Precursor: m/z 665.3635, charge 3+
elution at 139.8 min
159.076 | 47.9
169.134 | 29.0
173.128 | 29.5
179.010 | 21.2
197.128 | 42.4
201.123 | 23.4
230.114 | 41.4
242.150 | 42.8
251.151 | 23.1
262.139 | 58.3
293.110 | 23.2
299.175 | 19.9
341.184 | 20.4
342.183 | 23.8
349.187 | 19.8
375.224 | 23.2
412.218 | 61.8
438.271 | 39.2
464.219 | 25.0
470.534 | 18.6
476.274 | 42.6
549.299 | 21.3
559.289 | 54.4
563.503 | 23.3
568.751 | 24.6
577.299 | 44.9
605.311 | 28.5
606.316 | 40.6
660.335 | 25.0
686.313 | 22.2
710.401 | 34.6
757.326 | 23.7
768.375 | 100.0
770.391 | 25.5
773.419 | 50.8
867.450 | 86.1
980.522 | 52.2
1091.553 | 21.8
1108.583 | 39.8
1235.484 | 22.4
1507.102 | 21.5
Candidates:
#1 TGAFSIPVIQIVYETLKD, very strong
Mass error: -4.3 ppm
Matched intensity: 67%
Bonds covered: 13 of 17
Source protein: ATP-dependent RNA helicase (Ddx1, A0A8C2M6G7)
Location: 53-70
Species: Cricetulus griseus
Observed mass: 1993.069 Da
Order not shown by the fragments: T1-G2, F4-S5, P7-V8, K17-D18
Explained peaks: 159.076 b2 | 169.134 int(PV-CO) | 173.128 int(SI-CO) | 197.128 int(PV) | 201.123 int(SI) | 230.114 b3 | 242.150 int(IQ) | 262.139 y2 | 293.110 int(YE) | 375.224 y3 | 438.271 int(PVIQ) | 464.219 b5 | 476.274 y4 | 549.299 a6 | 559.289 b6-H2O | 577.299 b6 | 605.311 y5 | 768.375 y6 | 773.419 b8 | 867.450 y7 | 980.522 y8 | 1091.553 y9-NH3 | 1108.583 y9

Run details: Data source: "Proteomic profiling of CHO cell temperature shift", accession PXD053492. Taxon: Cricetulus griseus. Enzyme used for proteolysis: trypsin. The spectra come from Orbitrap Eclipse, and fragmentation was by HCD.